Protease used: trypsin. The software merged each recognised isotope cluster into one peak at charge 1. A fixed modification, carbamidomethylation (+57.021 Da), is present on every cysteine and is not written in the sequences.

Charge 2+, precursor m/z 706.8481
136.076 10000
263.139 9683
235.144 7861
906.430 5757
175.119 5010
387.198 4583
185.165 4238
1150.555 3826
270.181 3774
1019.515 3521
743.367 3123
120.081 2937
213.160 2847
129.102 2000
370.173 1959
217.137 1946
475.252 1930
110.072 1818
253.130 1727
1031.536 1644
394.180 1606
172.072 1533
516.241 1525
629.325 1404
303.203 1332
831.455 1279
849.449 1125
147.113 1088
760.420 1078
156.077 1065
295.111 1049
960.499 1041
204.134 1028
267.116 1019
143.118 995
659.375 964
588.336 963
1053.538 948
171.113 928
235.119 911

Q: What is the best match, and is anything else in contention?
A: {"VYMLYNLEPDR": "high"}

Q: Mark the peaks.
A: y1 (175.119) | y3 (387.198) | y4 (516.241) | y5 (629.325) | y6 (743.367) | y7 (906.430) | y8 (1019.515) | y9 (1150.555) | b2 (263.139) | b3 (394.180) | y3-NH3 (370.173) | a2 (235.144) | internal YM-CO (267.116) | internal YM (295.111) | imm. Y (136.076)

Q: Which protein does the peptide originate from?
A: DNA-directed RNA polymerase III subunit RPC6 (LOC118275468, A0A2H1X1B9, Spodoptera frugiperda), residues 140 to 150; number of other genes with the same peptide: 1.

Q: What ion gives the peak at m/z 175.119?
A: Identity of m/z 175.119: y1 - the last residue (R), charge 1+.